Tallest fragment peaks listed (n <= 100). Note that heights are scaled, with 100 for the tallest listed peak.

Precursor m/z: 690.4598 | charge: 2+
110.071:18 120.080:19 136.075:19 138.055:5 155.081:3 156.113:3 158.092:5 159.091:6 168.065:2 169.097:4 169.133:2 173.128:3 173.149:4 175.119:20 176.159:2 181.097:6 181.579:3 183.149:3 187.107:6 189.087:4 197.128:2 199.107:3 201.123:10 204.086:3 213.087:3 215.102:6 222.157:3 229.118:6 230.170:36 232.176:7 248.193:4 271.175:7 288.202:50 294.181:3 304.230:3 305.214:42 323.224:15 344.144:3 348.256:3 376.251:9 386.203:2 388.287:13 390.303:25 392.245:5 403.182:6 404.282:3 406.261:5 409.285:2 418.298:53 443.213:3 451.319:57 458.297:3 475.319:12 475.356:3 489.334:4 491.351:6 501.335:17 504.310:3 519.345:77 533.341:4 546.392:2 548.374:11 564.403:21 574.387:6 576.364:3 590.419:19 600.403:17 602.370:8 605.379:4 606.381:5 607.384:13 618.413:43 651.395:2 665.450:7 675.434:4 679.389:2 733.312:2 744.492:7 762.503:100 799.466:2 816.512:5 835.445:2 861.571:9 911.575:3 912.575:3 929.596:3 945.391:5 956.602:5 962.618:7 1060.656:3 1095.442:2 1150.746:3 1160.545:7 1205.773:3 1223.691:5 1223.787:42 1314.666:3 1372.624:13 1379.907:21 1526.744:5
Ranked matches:
1. (tmtpro)-LTVPTLK(tmtpro) (prob. 0.99)
Elemental formula: C52[13C]14H116N10[15N]4O16 | Calculated monoisotopic mass: 1378.9045 Da | Error: +0.4 ppm | Explained intensity: 52% | Backbone bonds with an ion: 6 of 6 | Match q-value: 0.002 | Organism: Mus musculus | Measured neutral mass: 1378.905 Da | Stretches of unproven order: none
Fragment assignments:
ion	m/z
int VP-28	169.133
int TV-28	173.128
int PT-18	181.097
int VP	197.128
int PT	199.107
int TV	201.123
cleaved tag	305.214
a1	390.303
b1	418.298
y1	451.319
a2	491.351
b2-18	501.335
b2	519.345
y2-18	546.392
y2	564.403
a3	590.419
b3-18	600.403
b3	618.413
y3	665.450
y4-18	744.492
y4	762.503
b5	816.512
y5	861.571
b6	929.596
y6	962.618
parent	1379.907

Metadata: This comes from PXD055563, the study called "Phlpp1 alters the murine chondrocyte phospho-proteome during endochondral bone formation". Organism: Mus musculus. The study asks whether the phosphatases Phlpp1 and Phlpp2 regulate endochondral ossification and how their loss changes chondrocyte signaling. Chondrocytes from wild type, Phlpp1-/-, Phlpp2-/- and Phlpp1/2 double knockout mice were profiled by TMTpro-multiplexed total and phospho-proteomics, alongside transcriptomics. The sample: material: chondrocytes; extract: total protein (unenriched); fraction: 10. The sample was digested using trypsin. The instrument was Orbitrap Fusion Lumos.